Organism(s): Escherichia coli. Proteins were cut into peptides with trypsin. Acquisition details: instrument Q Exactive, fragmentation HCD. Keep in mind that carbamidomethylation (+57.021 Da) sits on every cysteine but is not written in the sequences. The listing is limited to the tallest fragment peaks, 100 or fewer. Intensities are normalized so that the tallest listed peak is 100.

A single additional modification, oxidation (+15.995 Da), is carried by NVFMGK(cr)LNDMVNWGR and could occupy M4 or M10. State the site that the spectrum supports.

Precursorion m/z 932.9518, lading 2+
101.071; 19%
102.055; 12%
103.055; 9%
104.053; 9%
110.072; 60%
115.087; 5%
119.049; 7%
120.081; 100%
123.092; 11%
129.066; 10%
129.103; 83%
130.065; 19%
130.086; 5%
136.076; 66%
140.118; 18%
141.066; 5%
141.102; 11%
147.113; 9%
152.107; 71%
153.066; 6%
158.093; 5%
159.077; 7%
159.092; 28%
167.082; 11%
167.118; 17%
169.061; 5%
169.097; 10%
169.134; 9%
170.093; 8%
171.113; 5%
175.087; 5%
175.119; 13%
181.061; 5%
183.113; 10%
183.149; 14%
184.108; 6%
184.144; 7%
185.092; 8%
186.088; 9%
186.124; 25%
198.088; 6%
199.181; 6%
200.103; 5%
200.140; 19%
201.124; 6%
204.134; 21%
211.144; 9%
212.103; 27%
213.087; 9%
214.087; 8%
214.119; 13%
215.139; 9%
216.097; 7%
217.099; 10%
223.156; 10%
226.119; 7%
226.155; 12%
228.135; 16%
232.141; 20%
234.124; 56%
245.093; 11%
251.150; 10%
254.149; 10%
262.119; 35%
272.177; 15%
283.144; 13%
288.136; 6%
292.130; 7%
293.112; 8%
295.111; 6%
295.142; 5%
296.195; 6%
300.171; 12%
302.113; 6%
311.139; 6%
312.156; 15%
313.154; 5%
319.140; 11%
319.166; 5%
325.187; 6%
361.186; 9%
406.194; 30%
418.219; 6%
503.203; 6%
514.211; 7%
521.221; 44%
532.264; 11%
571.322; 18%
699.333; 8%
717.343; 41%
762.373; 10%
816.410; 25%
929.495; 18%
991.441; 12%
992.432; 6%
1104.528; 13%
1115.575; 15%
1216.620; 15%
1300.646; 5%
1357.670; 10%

ion(s): y8 at 991.441, y9 at 1104.528 and y11 at 1357.670 | fits: M4 | does not fit: M10. The modification lies on M4, hence NVFM(ox)GK(cr)LNDMVNWGR.

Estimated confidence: 90%
Matched peaks:
  104.05 imm M
  120.08 imm F
  158.09 y1-NH3
  159.09 imm W
  175.12 y1
  186.12 a2
  214.12 b2
  232.14 y2
  361.19 b3
  418.22 y3
  532.26 y4
  762.37 y6
  991.44 y8
  1104.53 y9
  1300.65 y10
  1357.67 y11